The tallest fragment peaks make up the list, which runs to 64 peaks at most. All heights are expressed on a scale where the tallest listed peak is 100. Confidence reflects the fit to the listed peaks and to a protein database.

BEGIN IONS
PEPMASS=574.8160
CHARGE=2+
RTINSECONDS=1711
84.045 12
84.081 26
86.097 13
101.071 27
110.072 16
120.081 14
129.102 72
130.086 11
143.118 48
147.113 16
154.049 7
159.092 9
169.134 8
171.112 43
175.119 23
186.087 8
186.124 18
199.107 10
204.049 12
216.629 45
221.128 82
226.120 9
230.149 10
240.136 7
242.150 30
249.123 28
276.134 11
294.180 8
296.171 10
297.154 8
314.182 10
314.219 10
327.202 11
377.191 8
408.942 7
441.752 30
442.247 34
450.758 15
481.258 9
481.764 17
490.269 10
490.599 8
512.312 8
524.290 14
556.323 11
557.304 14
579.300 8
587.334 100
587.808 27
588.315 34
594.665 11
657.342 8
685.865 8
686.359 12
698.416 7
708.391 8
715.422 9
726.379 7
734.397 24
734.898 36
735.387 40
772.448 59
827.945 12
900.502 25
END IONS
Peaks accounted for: 84.045 [imm(Q-NH3)]; 84.081 [imm(K-NH3)]; 86.097 [imm(L/I)]; 101.071 [imm(Q)]; 120.081 [imm(F)]; 175.119 [y1]; 221.128 [a2]; 249.123 [b2]; 314.182 [internal QGK]; 377.191 [y3]; 442.247 [y8-NH3^2+]; 450.758 [y8^2+]; 524.290 [y9^2+]; 587.334 [y5]; 715.422 [y6]; 772.448 [b7]; 900.502 [y8]
Rank 1: TFQGKPIMAR, very strong, 99%
Modifications: none
Calculated monoisotopic mass: 1147.6172 Da
Precursor mass error: +0.2 ppm
Matched intensity: 39%
Bond coverage: 6 of 9
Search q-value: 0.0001
Source protein: La-related protein 4 (Larp4, Q8BWW4)
Neutral mass: 1147.617 Da
Stretches of unproven order: Q3-G4, P6-I7, M8-A9

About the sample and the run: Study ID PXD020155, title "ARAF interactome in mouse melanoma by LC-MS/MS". The material is from Mus musculus. Enzyme: trypsin. Recorded with HCD fragmentation (instrument: Q Exactive HF-X).